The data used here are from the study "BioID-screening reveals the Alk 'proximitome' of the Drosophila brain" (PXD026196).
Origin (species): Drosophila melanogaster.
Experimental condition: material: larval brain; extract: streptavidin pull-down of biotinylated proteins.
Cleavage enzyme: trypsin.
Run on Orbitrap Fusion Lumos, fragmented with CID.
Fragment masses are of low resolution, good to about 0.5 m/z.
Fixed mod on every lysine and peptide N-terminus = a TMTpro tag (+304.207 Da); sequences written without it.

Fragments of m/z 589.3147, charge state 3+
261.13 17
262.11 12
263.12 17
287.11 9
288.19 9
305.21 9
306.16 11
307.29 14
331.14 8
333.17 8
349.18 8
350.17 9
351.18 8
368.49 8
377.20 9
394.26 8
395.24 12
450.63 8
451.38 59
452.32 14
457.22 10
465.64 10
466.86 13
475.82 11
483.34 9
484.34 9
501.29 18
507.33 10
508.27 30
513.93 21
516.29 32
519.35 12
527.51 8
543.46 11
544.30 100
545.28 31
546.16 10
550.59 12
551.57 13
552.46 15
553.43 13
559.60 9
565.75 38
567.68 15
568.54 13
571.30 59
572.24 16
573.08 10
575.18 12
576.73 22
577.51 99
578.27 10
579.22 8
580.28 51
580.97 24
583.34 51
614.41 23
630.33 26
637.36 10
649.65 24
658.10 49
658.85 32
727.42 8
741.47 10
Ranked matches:
#1 LMDATNSDYK - 0.90
Mods: only the fixed ones; Formula: C64[13C]14H126N14[15N]4O25S; Monoisotopic mass: 1764.9213 Da; Intensity explained: 22%; Cleavages seen: 5 of 9; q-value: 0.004; From protein: Larval serum protein 2 (Lsp2, Q24388); Residues: 588-597; Species: Drosophila melanogaster; Order taken from the database: L1-A4, T5-N6
Annotation: 451.38 (y1) | 614.41 (y2) | 516.29 (y6^2) | 475.82 (b6^2) | 519.35 (b7^2) | 576.73 (b8^2) | 658.10 (b9^2) | 583.34 (p-H2O^3) | 452.32 (y1+i)